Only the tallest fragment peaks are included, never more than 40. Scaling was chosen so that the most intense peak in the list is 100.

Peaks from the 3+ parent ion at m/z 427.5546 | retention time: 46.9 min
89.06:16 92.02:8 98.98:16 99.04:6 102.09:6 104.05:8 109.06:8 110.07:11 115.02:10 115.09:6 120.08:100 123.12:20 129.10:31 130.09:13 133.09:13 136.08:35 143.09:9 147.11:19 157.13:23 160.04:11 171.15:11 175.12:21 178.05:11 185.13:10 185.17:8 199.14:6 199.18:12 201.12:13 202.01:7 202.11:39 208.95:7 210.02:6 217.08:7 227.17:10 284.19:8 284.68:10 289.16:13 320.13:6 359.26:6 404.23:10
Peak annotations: 147.11 (y1 +K) | 359.26 (y3 +VI) | 185.13 (b2 +AL) | 129.10 (y1-H2O) | 130.09 (y1-NH3) | 157.13 (a2) | 104.05 (imm M) | 120.08 (imm F)
Candidate: ALDTMNFEVIK, probability 90%
Mods: none
Elemental formula: C57H93N13O18S
Monoisotopic mass: 1279.6482 Da
Precursor mass error: -4.9 ppm
Explained intensity: 36%
Backbone bonds with an ion: 3 of 10
Measured neutral mass: 1279.642 Da

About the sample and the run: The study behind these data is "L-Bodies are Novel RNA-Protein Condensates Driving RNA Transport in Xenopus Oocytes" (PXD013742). Sample: Xenopus laevis. The sample: material: oocyte lysate, cross-linked, size-exclusion void-volume fractions; time: stage II oocyte; treatment: control IgG immunoprecipitation. Protease: trypsin. The instrument in this experiment was Q Exactive.